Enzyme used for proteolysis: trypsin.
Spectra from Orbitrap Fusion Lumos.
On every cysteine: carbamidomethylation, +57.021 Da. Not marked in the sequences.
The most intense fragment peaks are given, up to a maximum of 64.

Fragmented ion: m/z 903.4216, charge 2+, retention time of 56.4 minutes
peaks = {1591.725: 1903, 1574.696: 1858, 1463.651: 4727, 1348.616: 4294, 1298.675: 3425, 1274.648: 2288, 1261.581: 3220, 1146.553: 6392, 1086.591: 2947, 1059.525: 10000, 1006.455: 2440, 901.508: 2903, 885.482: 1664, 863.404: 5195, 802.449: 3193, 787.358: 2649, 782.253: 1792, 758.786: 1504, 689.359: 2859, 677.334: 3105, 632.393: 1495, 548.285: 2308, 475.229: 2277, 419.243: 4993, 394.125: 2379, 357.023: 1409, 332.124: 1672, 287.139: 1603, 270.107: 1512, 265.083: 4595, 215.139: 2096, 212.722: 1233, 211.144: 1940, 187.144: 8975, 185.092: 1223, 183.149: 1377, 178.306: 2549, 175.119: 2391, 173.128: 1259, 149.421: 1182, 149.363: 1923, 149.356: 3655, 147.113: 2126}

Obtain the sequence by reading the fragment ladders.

Precursor m/z 903.4216, charge 2+, neutral mass 1804.829 Da.

y series, C-terminal residue first, counted from water plus a proton (19.018):
y1 175.119: +156.101 = R
y3 419.243: +244.124 = possibly F + P, or L/I + M
y4 548.285: +129.042 = E
y5 677.334: +129.049 = E
y6 863.404: +186.070 = W
y8 1059.525: +196.121 = possibly P + V
y9 1146.553: +87.028 = S
y10 1261.581: +115.028 = a gap consistent with D
y11 1348.616: +87.035 = S
y12 1463.651: +115.035 = D
y13 1591.725: +128.074 = Q
End of the y ladder to MH+: 214.11 = possibly D + V

The steps fix <gap 214.11>QDS<gap 115.028>S<gap 196.121>WEE<gap 244.124>R, where a mass stands for residues that they leave open.

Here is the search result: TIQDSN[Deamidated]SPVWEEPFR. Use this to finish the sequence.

TI weighs 214.132, for the gap of 214.11.
N[Deamidated] weighs 115.027, for the gap of 115.028.
PV weighs 196.121, for the gap of 196.121.
PF weighs 244.121, for the gap of 244.124.
Peptide mass: 1804.827 Da (calculated).

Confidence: secure
Fragment matches:
| m/z | ion |
|---|---|
| 175.119 | y1+ |
| 419.243 | y3+ |
| 548.285 | y4+ |
| 677.334 | y5+ |
| 863.404 | y6+ |
| 1059.525 | y8+ |
| 1146.553 | y9+ |
| 1261.581 | y10+ |
| 1348.616 | y11+ |
| 1463.651 | y12+ |
| 1591.725 | y13+ |
| 215.139 | b2+ |
| 1574.696 | y13-NH3+ |
| 787.358 | y13-H2O++ |
| 187.144 | a2+ |
| 185.092 | int(SP) |